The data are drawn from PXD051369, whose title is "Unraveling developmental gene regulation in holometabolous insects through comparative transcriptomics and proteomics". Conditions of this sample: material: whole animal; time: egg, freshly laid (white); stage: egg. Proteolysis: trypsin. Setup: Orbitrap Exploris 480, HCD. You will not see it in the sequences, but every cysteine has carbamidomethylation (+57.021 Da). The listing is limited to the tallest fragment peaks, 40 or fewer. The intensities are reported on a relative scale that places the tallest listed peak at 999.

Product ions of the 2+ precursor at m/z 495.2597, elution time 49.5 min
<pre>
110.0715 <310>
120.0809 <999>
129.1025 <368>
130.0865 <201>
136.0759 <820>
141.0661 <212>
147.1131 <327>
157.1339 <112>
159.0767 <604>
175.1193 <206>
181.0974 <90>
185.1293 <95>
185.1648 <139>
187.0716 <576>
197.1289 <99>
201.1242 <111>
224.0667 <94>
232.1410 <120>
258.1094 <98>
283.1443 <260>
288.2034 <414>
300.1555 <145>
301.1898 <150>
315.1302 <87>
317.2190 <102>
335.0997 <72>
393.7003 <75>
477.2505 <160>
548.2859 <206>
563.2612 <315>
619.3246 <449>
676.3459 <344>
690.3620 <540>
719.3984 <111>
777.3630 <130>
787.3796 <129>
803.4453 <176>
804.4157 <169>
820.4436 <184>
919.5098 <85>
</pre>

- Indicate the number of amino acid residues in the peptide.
  10 residues in total.

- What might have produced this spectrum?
    GELAAACGLK, probability 99%

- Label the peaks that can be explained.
  y1 147.1131, y3 317.2190, y4 477.2505, y5 548.2859, y6 619.3246, y7 690.3620, y8 803.4453, b2 187.0716, b3 300.1555, y1-H2O 129.1025, y1-NH3 130.0865, a2 159.0767

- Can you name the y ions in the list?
  y1, y3, y4, y5, y6, y7 and y8.

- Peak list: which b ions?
  b2 and b3.

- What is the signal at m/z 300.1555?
  m/z 300.1555: b3, the first 3 residues (GEL), charge 1+.